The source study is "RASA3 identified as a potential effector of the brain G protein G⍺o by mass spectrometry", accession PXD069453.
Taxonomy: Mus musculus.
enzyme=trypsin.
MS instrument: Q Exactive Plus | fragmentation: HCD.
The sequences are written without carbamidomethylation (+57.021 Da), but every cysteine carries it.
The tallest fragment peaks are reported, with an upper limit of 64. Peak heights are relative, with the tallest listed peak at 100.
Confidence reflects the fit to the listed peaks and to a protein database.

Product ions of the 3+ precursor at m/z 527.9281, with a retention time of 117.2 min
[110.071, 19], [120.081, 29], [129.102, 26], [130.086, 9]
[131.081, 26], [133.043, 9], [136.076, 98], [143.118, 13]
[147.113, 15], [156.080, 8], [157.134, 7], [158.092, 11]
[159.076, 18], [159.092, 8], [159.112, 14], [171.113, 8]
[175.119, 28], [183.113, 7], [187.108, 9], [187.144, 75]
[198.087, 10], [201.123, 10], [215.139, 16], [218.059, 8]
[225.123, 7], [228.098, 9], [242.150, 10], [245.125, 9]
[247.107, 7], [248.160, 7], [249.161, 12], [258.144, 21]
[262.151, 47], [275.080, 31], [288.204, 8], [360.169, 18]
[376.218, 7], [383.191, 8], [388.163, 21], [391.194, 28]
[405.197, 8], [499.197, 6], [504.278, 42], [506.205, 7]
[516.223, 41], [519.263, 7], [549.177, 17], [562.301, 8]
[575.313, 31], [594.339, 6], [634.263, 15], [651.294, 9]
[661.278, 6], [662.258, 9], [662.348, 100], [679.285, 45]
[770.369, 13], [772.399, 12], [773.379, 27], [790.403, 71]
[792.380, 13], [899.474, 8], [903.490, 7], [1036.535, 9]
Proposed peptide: CGGIQYLQSAIESR 99%
Molecular formula: C66H108N20O23S
Share of listed intensity explained: 64%
Cleavages seen: 12 of 13
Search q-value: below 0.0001
From protein: Unconventional myosin-VI (Myo6, Q64331)
Species: Mus musculus
Fragment annotation: 131.081: internal SA-CO | 133.043: a(1) | 136.076: Imm-Y | 143.118: internal GI-CO | 158.092: y(1)-NH3 | 159.076: internal SA | 171.113: internal GI | 175.119: y(1) | 218.059: b(2) | 242.150: internal IQ | 245.125: y(2)-NH3 | 262.151: y(2) | 275.080: b(3) | 360.169: a(4) | 388.163: b(4) | 391.194: y(3) | 499.197: b(5)-NH3 | 504.278: y(4) | 516.223: b(5) | 575.313: y(5) | 651.294: a(6) | 661.278: b(6)-H2O | 662.258: b(6)-NH3 | 662.348: y(6) | 679.285: b(6) | 772.399: y(7)-H2O | 773.379: y(7)-NH3 | 790.403: y(7) | 792.380: b(7) | 903.490: y(8)